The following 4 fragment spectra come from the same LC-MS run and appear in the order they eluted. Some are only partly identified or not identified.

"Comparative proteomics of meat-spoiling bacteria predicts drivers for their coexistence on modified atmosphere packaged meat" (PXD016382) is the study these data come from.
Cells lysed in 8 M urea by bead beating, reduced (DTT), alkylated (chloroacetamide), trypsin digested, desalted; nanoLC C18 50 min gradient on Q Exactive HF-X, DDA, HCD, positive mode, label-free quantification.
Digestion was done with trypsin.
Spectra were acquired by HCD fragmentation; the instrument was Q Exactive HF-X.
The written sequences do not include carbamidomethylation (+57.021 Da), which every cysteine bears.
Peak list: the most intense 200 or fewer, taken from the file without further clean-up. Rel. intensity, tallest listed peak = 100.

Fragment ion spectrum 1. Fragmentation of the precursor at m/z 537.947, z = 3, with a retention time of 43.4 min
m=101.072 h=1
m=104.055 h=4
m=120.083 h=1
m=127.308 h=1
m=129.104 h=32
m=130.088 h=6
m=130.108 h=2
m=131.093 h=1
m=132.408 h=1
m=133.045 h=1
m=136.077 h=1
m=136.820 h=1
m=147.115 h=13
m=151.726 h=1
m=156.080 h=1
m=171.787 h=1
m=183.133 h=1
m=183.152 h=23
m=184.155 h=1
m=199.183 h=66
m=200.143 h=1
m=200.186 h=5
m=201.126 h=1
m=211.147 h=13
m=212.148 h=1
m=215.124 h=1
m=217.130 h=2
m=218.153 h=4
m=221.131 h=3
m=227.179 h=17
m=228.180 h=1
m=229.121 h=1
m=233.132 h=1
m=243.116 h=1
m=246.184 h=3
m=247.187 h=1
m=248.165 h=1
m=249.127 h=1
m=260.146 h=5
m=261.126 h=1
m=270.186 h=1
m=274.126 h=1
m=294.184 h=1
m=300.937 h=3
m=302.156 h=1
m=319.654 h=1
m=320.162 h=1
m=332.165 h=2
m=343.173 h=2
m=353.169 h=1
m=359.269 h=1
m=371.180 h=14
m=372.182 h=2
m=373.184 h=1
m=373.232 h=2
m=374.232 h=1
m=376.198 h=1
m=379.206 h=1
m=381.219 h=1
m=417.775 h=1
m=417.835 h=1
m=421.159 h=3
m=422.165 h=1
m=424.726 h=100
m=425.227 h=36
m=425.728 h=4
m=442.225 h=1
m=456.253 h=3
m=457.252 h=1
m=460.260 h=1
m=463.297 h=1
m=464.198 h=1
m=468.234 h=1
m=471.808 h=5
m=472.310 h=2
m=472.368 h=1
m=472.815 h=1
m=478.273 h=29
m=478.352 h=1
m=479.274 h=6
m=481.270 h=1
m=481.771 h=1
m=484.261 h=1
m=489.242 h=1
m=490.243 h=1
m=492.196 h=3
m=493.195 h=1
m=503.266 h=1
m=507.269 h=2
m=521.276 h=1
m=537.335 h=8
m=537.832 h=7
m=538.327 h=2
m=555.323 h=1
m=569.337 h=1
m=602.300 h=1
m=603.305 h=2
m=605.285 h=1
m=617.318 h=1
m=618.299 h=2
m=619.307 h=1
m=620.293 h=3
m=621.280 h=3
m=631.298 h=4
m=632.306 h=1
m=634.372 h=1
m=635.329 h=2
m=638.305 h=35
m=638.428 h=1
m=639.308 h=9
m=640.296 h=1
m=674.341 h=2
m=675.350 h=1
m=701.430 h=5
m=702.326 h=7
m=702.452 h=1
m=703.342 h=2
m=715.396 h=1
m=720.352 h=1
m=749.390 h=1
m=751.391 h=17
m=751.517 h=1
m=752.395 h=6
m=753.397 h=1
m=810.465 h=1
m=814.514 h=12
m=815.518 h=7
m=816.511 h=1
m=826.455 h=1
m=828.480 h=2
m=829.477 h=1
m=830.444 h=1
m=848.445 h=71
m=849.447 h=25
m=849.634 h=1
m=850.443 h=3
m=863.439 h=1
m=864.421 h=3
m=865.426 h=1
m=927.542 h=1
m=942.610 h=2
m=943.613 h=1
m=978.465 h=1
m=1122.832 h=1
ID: AKGYTLDDLQQMTK
Certainty: fairly high, 90%
Competing matches: none close
PTMs: none
Ion assignments:
147.115 → y1+ +K
248.165 → y2+ +T
379.206 → y3+ +M
507.269 → y4+ +Q
635.329 → y5+ +Q
863.439 → y7+ +DL
978.465 → y8+ +D
200.143 → b2+ +AK
521.276 → b5+ +GYT
634.372 → b6+ +L
749.390 → b7+ +D
864.421 → b8+ +D
617.318 → b11++ +LQQ
129.104 → y1-H2O+
130.088 → y1-NH3+
490.243 → y4-NH3+
618.299 → y5-NH3+
120.083 → b3-H2O++
503.266 → b5-H2O+
101.072 → imm. Q
104.055 → imm. M
136.077 → imm. Y
130.108 → y1-H2O+ iso1
131.093 → y1-NH3+ iso1
619.307 → y5-NH3+ iso1
865.426 → b8+ iso1
Likely co-fragmented peptide: MKINDLLVK, 2+, precursor 537.33. Ions: y2+ 246.184, b2+ 260.146, y3+ 359.269, b3+ 373.232, y6+ 701.430, y7+ 814.514, b7+ 828.480, b8+ 927.542, y8+ 942.610

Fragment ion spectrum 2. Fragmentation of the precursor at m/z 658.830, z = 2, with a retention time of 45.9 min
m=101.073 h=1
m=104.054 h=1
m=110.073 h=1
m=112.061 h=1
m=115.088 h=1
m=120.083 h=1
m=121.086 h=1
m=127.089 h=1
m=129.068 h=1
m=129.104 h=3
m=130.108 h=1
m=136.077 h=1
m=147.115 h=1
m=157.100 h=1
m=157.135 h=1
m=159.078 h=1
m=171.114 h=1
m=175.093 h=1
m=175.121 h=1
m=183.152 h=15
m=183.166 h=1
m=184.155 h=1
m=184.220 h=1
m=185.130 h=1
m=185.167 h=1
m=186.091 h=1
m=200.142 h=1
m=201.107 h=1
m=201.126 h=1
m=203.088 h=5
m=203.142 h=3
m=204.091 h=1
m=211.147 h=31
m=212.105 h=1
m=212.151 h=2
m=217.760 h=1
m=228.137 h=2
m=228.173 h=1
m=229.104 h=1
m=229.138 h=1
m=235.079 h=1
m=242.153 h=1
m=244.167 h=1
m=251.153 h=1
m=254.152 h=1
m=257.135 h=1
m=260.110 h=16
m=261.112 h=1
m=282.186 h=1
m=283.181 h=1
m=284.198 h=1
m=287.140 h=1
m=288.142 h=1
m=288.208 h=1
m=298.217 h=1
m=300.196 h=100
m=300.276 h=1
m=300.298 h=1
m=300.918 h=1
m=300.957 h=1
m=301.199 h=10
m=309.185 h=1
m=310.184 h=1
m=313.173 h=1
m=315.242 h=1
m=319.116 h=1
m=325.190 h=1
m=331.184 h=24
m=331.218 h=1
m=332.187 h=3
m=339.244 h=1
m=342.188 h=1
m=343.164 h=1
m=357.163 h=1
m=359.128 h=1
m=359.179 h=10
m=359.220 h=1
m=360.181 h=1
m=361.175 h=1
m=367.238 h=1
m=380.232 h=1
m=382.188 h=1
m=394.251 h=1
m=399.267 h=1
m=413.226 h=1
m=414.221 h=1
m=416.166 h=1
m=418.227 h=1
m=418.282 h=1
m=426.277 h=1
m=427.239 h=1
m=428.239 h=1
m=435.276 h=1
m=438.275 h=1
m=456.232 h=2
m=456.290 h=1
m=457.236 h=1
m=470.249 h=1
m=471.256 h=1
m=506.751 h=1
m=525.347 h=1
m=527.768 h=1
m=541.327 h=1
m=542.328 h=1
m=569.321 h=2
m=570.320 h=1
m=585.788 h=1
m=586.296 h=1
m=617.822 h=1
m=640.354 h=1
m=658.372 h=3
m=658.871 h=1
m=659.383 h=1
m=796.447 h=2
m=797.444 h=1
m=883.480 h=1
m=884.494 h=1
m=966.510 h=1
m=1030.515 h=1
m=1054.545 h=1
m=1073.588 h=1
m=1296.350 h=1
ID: GAGTM[+15.9949]SPYTFLR
Certainty: low, 60%
Competing matches: none close
Ion assignments:
175.121 → y1+ +R
288.208 → y2+ +L
435.276 → y3+ +F
796.447 → y6+ +PYT
883.480 → y7+ +S
1030.515 → y8+ +M[+15.9949]
129.068 → b2+ +GA
186.091 → b3+ +G
287.140 → b4+ +T
966.510 → y8-CH4SO+
506.751 → y8-H2O++
585.788 → y10-H2O++
416.166 → b5-H2O+
101.073 → a2+
104.054 → imm. M
120.083 → imm. F
136.077 → imm. Y
121.086 → imm. F iso1
586.296 → y10-H2O++ iso1
797.444 → y6+ iso1

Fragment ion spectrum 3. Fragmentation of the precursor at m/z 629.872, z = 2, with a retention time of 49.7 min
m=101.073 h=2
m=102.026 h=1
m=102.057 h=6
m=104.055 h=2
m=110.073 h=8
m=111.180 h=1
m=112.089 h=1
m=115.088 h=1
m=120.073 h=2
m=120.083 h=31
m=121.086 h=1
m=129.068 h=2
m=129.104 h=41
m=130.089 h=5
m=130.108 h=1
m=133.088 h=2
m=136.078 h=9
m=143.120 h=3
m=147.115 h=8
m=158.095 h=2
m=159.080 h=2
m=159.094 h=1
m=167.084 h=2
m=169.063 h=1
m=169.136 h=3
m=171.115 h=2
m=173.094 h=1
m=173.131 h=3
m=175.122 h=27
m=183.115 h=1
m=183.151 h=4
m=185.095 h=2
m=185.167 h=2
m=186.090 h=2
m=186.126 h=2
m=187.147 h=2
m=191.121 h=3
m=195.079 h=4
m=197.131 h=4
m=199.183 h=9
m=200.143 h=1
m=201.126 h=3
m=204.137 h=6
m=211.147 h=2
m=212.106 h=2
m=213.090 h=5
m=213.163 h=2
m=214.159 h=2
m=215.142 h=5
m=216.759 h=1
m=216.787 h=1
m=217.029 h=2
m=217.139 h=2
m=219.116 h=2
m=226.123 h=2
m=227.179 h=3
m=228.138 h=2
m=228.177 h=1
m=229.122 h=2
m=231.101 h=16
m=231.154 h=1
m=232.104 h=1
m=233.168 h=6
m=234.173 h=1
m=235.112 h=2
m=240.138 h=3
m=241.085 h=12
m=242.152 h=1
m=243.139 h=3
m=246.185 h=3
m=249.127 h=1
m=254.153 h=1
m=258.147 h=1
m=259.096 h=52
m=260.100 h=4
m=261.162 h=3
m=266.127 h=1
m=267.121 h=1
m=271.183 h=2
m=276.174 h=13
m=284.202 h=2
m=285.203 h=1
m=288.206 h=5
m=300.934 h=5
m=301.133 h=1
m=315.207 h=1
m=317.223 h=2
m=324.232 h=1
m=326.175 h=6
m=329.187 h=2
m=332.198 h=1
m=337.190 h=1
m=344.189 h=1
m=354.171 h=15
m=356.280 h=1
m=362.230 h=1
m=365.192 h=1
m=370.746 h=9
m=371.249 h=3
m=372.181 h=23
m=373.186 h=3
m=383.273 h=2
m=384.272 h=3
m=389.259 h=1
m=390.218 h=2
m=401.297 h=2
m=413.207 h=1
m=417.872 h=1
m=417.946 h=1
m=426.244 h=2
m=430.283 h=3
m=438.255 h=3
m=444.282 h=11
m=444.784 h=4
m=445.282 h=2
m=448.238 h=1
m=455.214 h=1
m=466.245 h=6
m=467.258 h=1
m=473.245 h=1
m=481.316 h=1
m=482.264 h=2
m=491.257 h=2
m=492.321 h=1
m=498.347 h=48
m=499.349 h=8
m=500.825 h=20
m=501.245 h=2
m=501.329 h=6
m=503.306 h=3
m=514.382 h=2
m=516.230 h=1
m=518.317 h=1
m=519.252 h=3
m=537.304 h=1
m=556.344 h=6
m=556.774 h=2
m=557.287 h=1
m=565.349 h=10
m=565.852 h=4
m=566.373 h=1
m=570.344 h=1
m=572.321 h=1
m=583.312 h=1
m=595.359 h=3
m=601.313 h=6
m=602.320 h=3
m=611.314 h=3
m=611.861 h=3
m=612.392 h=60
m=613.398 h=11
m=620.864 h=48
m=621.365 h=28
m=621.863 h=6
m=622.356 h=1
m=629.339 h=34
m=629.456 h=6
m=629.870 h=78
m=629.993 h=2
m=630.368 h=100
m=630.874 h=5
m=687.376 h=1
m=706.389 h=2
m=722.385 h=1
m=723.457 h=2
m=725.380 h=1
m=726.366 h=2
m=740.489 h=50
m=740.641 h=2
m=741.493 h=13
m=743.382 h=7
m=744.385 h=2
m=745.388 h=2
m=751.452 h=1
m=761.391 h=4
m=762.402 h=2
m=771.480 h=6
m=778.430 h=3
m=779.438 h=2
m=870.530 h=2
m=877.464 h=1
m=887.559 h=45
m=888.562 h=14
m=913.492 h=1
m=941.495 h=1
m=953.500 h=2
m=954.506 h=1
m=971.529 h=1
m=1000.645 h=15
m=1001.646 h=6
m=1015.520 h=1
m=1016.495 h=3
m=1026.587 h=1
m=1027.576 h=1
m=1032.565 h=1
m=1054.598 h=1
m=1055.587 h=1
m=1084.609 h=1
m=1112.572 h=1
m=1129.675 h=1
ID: EELFKNPLLR
Certainty: high, 99%
Competing matches: none close
PTMs: none
Ion assignments:
175.122 → y1+ +R
288.206 → y2+ +L
401.297 → y3+ +L
498.347 → y4+ +P
612.392 → y5+ +N
740.489 → y6+ +K
370.746 → y6++
887.559 → y7+ +F
444.282 → y7++
1000.645 → y8+ +L
500.825 → y8++
565.349 → y9++ +E
259.096 → b2+ +EE
372.181 → b3+ +L
519.252 → b4+ +F
761.391 → b6+ +KN
971.529 → b8+ +PL
1084.609 → b9+ +L
158.095 → y1-NH3+
271.183 → y2-NH3+
481.316 → y4-NH3+
595.359 → y5-NH3+
723.457 → y6-NH3+
870.530 → y7-NH3+
556.344 → y9-H2O++
241.085 → b2-H2O+
354.171 → b3-H2O+
501.245 → b4-H2O+
743.382 → b6-H2O+
102.057 → a1+
231.101 → a2+
344.189 → a3+
491.257 → a4+
620.864 → precursor-H2O++
629.870 → precursor++
183.151 → internal-PL-CO
199.183 → internal-LL-CO
211.147 → internal-PL
212.106 → internal-NP
215.142 → internal-EL-CO
227.179 → internal-LL
233.168 → internal-LF-CO
243.139 → internal-EL
261.162 → internal-LF
276.174 → internal-FK
324.232 → internal-PLL
389.259 → internal-LFK
390.218 → internal-FKN
503.306 → internal-LFKN
112.089 → imm. R-NH3
120.083 → imm. F
121.086 → imm. F iso1
232.104 → a2+ iso1
234.173 → internal-LF-CO iso1
260.100 → b2+ iso1
371.249 → y6++ iso1
373.186 → b3+ iso1
444.784 → y7++ iso1
445.282 → y7++ iso2
499.349 → y4+ iso1
501.329 → y8++ iso1
565.852 → y9++ iso1
613.398 → y5+ iso1
621.365 → precursor-H2O++ iso1
621.863 → precursor-H2O++ iso2
630.368 → precursor++ iso1
630.874 → precursor++ iso2
741.493 → y6+ iso1
744.385 → b6-H2O+ iso1
745.388 → b6-H2O+ iso2
888.562 → y7+ iso1
1001.646 → y8+ iso1

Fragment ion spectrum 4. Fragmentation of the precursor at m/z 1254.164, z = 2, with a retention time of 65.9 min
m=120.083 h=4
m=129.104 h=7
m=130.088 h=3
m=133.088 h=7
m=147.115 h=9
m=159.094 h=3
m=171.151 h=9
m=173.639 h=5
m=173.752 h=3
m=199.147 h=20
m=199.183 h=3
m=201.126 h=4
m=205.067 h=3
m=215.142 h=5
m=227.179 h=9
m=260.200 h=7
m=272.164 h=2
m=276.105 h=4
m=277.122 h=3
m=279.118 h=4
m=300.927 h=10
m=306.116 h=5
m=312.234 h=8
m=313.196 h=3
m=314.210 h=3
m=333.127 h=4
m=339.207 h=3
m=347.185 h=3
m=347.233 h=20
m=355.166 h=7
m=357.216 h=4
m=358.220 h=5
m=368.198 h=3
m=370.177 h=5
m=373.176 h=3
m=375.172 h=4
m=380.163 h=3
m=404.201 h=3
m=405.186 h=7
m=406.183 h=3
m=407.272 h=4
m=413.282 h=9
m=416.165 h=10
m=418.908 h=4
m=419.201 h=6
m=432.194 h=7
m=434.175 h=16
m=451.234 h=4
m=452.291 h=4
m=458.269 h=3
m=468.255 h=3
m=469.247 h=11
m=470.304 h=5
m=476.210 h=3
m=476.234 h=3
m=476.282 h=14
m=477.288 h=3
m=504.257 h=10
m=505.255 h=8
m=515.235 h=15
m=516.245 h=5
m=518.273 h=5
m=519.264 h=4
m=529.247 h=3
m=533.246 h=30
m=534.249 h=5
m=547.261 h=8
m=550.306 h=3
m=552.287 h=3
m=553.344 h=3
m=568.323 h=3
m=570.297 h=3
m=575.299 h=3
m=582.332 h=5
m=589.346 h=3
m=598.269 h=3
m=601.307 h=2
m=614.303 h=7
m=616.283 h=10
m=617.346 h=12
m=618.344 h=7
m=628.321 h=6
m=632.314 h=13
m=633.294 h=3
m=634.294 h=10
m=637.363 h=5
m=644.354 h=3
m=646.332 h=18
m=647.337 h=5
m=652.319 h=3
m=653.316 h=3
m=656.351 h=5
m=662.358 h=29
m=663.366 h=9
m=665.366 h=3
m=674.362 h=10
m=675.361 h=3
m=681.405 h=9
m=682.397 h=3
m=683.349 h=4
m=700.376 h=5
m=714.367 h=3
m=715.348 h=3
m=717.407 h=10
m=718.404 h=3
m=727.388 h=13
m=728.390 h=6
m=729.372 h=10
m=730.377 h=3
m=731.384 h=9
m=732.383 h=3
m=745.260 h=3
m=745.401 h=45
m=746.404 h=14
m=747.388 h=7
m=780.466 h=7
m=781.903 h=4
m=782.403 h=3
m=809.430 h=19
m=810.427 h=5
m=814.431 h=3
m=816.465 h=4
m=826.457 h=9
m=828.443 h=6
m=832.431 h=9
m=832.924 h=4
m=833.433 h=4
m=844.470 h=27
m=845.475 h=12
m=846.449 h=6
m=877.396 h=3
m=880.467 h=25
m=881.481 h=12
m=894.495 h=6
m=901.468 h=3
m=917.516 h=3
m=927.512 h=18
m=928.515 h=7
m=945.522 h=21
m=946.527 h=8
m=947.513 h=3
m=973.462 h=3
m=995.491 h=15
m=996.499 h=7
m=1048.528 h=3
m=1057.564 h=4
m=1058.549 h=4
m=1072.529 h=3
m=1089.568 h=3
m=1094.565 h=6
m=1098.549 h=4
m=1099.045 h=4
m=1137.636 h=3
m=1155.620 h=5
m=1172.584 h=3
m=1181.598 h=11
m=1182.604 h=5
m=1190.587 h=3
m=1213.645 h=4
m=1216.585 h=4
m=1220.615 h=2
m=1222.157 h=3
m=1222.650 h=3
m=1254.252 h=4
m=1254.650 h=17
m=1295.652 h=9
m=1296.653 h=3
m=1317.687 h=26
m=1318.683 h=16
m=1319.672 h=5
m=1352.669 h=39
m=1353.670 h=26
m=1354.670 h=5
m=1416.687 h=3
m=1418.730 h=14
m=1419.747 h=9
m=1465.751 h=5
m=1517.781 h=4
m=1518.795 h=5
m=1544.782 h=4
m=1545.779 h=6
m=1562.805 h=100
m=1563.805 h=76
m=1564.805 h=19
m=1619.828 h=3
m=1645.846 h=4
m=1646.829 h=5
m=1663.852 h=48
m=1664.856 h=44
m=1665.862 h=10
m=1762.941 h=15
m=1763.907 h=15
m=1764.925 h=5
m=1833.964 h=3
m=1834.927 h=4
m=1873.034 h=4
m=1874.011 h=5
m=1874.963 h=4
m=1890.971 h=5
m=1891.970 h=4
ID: VVITGM[+15.9949]GAVTPIGNSVDAFWESLK
Certainty: high, 99%
Competing matches: none close
PTMs: oxidation on M6
Ion assignments:
147.115 → y1+ +K
260.200 → y2+ +L
347.233 → y3+ +S
476.282 → y4+ +E
662.358 → y5+ +W
809.430 → y6+ +F
880.467 → y7+ +A
995.491 → y8+ +D
1094.565 → y9+ +V
1181.598 → y10+ +S
1295.652 → y11+ +N
1352.669 → y12+ +G
1465.751 → y13+ +I
1562.805 → y14+ +P
781.903 → y14++
1663.852 → y15+ +T
832.431 → y15++
1833.964 → y17+ +AV
1890.971 → y18+ +G
1098.549 → y21++ +TGM[+15.9949]
199.147 → b2+ +VV
312.234 → b3+ +I
413.282 → b4+ +T
470.304 → b5+ +G
617.346 → b6+ +M[+15.9949]
674.362 → b7+ +G
745.401 → b8+ +A
844.470 → b9+ +V
945.522 → b10+ +T
129.104 → y1-H2O+
130.088 → y1-NH3+
458.269 → y4-H2O+
644.354 → y5-H2O+
1544.782 → y14-H2O+
1545.779 → y14-NH3+
1645.846 → y15-H2O+
1646.829 → y15-NH3+
452.291 → b5-H2O+
553.344 → b6-CH4SO+
656.351 → b7-H2O+
681.405 → b8-CH4SO+
727.388 → b8-H2O+
780.466 → b9-CH4SO+
826.457 → b9-H2O+
927.512 → b10-H2O+
171.151 → a2+
589.346 → a6+
717.407 → a8+
1222.157 → precursor-CH4SO++
201.126 → internal-VT
205.067 → internal-GM[+15.9949]
215.142 → internal-IT
272.164 → internal-ITG
276.105 → internal-M[+15.9949]GA
306.116 → internal-TGM[+15.9949]
314.210 → internal-VIT
333.127 → internal-GM[+15.9949]GA
373.176 → internal-SVDA
375.172 → internal-M[+15.9949]GAV
419.201 → internal-ITGM[+15.9949]
469.247 → internal-PIGNS
120.083 → imm. F
159.094 → imm. W
477.288 → y4+ iso1
618.344 → b6+ iso1
663.366 → y5+ iso1
675.361 → b7+ iso1
718.404 → a8+ iso1
728.390 → b8-H2O+ iso1
746.404 → b8+ iso1
782.403 → y14++ iso1
810.427 → y6+ iso1
845.475 → b9+ iso1
928.515 → b10-H2O+ iso1
946.527 → b10+ iso1
996.499 → y8+ iso1
1099.045 → y21++ iso1
1182.604 → y10+ iso1
1222.650 → precursor-CH4SO++ iso1
1296.653 → y11+ iso1
1353.670 → y12+ iso1
1354.670 → y12+ iso2
1563.805 → y14+ iso1
1564.805 → y14+ iso2
1664.856 → y15+ iso1
1665.862 → y15+ iso2
1891.970 → y18+ iso1